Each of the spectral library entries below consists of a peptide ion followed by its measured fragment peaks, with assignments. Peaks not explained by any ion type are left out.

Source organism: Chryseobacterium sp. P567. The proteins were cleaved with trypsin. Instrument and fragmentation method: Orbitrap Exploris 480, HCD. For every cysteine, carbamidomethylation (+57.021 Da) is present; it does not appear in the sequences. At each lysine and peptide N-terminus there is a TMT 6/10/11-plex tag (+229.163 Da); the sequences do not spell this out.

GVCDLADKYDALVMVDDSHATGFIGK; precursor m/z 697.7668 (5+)
110.071 26 immonium H
120.081 25 immonium F
136.076 22 immonium Y
203.121 13 internal VM-CO
209.103 4 internal HA
225.099 4 internal SH
230.170 18 cleaved tag
231.116 6 internal VM
273.695 3 y_3^2+
279.097 4 internal YD
376.276 21 y_1
386.260 8 b_2
433.297 100 y_2
455.152 4 internal DDSH
473.291 4 internal DK
530.312 8 y_8^2+
544.327 7 internal ADK
546.381 20 y_3
573.827 7 y_9^2+
631.343 3 y_10^2+
636.355 6 internal DKY
659.365 23 b_8^2+
661.318 51 b_4
688.852 13 y_11^2+
693.450 6 y_4
707.394 5 internal ADKY
729.382 4 y_12-H2O^2+
738.388 20 y_12^2+
740.897 5 b_9^2+
750.471 21 y_5
774.400 11 b_5
794.901 4 y_13-H2O^2+
798.410 53 b_10^2+
803.908 27 y_13^2+
833.928 65 b_11^2+
845.435 5 b_6
851.518 29 y_6
853.439 10 y_14^2+
878.769 4 b_20^3+
890.470 56 b_12^2+
922.554 22 y_7
931.462 7 b_22^3+
940.004 21 b_13^2+
960.465 10 b_7
1005.526 4 b_14^2+
1059.615 3 y_8
1170.092 5 b_17^2+
1213.602 4 b_18^2+
Probability correct: 0.99

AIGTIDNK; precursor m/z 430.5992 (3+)
187.144 4 internal TI-CO
201.124 3 internal ID-CO
215.140 4 internal TI
229.119 6 internal ID
230.077 2 internal DN
230.170 68 cleaved tag
273.212 7 a_1
294.663 2 y_3-NH3^2+
301.207 29 b_1
376.276 70 y_1
386.296 8 a_2
414.291 26 b_2
471.313 59 b_3
473.291 14 y_2-NH3
490.319 67 y_2
544.366 31 a_4
554.350 38 b_4-H2O
572.360 100 b_4
587.335 8 y_3-H2O
588.318 15 y_3-NH3
605.345 68 y_3
657.450 4 a_5
667.436 2 b_5-H2O
685.445 4 b_5
718.429 2 y_4
800.470 7 b_6
Probability correct: 0.99